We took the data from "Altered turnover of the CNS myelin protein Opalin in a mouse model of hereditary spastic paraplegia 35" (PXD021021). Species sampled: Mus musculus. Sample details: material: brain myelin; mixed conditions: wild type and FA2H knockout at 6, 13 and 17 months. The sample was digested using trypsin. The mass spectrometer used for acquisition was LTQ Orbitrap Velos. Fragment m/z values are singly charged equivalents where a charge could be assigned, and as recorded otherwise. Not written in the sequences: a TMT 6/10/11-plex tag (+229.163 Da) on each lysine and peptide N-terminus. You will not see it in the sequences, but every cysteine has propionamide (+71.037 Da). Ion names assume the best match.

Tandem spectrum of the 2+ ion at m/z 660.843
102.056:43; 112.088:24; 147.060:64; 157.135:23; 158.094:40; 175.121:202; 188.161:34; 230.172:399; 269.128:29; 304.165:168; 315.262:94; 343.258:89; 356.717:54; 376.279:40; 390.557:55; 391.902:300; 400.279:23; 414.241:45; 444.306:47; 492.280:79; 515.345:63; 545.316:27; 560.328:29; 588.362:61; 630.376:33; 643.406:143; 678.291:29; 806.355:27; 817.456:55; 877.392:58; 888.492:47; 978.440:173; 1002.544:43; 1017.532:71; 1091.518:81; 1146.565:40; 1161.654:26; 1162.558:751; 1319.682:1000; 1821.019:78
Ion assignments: tag ion (230.172); y1 (175.121); y8 (978.440); y2 (304.165); b4 (643.406); a1 (315.262); b1 (343.258); b7 (1017.532); b3 (515.345); y7 (877.392); b5 (817.456); b2 (444.306); b6 (888.492); immonium E (102.056); y1-NH3 (158.094); y5 (678.291); y6 (806.355); immonium R-NH3 (112.088)
Candidate: LTAQCAEER
Confidence: very high, 99%
Alternative assignments: n/a
Molecular formula: C51[13C]4H94N15[15N]O19S
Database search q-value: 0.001
From protein: Bone morphogenetic protein receptor type-2 (Bmpr2, O35607)
Residues: 492-500
Observed mass: 1319.671 Da